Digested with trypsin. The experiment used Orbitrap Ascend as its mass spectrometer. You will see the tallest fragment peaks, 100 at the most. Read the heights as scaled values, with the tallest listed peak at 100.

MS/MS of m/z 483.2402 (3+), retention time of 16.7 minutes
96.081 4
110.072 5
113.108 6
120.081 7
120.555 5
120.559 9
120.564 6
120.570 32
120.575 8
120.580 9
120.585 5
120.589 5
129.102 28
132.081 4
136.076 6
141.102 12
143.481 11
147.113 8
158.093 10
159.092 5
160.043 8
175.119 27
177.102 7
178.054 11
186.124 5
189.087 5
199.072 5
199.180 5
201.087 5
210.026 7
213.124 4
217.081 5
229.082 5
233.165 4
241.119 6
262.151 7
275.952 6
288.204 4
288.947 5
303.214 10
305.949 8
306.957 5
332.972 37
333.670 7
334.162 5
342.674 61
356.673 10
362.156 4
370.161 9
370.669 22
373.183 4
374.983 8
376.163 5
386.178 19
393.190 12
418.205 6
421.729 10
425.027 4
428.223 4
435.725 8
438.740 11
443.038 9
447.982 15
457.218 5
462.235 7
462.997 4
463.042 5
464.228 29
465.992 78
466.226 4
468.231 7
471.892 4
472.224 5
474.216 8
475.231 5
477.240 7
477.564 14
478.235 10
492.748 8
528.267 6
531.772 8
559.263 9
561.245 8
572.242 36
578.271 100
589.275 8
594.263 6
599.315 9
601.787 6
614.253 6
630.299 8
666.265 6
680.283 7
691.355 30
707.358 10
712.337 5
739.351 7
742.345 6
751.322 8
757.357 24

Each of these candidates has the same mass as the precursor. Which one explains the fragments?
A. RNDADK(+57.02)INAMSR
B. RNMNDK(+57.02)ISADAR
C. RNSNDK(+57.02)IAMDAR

A. b and y ions with a match: 15 for A, 3 for B and 4 for C.

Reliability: probable, 90%
Peak assignments: y1-NH3 (158.093); y1 (175.119); y2 (262.151); b6-NH3^2+ (370.669); y3-NH3 (376.163); b3 (386.178); y3 (393.190); b7^2+ (435.725); y7^2+ (438.740); b4 (457.218); y4 (464.228); parent-H2O^3+ (477.240); parent-NH3^3+ (477.564); b8^2+ (492.748); b9^2+ (528.267); y9^2+ (531.772); y5-NH3 (561.245); b5 (572.242); y5 (578.271); y6 (691.355); b6-H2O (739.351); b6 (757.357)